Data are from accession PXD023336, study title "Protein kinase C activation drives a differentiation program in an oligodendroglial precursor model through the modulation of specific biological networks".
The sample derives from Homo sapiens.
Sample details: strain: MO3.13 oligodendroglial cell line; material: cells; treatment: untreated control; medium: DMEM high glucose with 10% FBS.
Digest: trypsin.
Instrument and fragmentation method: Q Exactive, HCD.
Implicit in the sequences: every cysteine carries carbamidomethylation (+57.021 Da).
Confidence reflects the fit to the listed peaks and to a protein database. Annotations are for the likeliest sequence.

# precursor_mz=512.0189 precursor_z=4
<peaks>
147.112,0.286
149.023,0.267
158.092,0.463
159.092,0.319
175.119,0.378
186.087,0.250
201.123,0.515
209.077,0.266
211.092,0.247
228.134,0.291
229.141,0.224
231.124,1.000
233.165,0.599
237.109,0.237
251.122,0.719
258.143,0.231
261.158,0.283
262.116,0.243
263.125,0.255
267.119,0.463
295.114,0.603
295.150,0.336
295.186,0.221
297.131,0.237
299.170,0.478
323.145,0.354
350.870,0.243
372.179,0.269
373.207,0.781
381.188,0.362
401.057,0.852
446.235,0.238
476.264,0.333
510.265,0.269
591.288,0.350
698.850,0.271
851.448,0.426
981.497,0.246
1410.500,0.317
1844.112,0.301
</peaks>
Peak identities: 147.112 -> y1+ +K; 373.207 -> y3+ +PE; 510.265 -> y4+ +H; 981.497 -> y8+; 186.087 -> b2+ +NA; 299.170 -> b3+ +L; 446.235 -> b4+ +F; 258.143 -> y2-H2O+; 158.092 -> a2+; 381.188 -> DKH internal
Candidate sequences:
#1 NALFNLMFLDLDKHPEK (strong)
Modifications: none; Theoretical neutral mass: 2044.0452 Da; Protein: Small subunit processome component 20 homolog (UTP20, O75691); Order not shown by the fragments: N1-A2, N5-L9, D10-K13, P15-E16